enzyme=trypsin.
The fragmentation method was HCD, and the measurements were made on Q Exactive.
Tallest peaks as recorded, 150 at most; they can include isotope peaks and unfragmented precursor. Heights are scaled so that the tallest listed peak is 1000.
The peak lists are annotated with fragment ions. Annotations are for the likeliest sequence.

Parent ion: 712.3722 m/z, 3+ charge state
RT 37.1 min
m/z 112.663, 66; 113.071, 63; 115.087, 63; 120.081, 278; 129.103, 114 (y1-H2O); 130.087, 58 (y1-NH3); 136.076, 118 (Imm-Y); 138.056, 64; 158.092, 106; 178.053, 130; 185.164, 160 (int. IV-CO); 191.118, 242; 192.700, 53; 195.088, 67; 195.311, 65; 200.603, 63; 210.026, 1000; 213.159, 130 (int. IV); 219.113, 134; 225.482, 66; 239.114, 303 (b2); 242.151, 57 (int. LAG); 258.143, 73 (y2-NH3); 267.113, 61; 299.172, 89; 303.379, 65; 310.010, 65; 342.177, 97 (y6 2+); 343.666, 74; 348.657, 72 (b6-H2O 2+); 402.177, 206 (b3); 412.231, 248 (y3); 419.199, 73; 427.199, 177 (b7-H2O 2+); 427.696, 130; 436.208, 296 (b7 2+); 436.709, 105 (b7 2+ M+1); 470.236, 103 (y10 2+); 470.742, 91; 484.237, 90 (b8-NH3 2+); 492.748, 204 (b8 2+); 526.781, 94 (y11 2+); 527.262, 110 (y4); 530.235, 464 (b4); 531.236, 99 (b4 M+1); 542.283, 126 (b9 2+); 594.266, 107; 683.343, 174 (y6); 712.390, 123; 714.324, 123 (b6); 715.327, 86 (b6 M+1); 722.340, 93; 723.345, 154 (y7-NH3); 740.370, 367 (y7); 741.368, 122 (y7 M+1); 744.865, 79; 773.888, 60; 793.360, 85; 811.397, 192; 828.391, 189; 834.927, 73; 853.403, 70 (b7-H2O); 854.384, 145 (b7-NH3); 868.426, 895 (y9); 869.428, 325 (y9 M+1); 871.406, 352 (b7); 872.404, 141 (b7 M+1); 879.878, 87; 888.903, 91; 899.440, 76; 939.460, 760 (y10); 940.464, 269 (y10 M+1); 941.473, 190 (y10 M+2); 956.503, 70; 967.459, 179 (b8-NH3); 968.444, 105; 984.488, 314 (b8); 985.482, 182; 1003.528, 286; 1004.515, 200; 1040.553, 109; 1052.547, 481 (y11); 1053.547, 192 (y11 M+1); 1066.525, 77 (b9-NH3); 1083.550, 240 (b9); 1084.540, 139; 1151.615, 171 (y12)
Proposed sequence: THYQPSR[Deamidated]IVLAGAGGVDHQK, probability 90%
PTMs: citrullination on R7
Chemical formula: C93H147N29O29
Precursor error: +1.3 ppm
Explained intensity: 63%
Cleavages seen: 13 of 19
Measured neutral mass: 2134.095 Da